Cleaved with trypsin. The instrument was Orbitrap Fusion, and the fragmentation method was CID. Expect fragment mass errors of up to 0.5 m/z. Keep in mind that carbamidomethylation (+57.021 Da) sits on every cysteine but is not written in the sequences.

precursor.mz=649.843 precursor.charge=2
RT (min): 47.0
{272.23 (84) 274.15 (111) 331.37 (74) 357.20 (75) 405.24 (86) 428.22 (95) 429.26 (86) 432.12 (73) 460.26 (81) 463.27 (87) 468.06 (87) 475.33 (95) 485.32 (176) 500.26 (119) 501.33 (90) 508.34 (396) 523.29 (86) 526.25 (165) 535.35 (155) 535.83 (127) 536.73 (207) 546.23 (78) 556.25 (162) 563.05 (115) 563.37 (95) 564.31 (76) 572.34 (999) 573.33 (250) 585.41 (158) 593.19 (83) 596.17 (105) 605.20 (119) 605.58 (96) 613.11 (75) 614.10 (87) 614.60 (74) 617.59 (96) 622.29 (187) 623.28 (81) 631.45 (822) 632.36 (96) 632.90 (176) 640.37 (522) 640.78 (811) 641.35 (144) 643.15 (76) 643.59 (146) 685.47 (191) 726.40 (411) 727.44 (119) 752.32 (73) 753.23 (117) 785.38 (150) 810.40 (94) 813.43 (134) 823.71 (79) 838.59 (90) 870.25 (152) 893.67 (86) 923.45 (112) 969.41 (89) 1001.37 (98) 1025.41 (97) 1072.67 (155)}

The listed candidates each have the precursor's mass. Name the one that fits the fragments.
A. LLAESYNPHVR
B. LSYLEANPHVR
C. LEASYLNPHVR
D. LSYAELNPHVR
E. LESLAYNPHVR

Option A: LLAESYNPHVR. Matched b and y ion counts: 11 for A, 7 for B, 7 for C, 8 for D and 9 for E.

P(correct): 99%
Peak assignments: 274.15 y_2, 508.34 y_4, 536.73 y_9^2+, 622.29 y_5, 623.28 y_5 isotope, 640.78 prec-18^2+, 785.38 y_6, 1001.37 y_8, 1025.41 b_9, 1072.67 y_9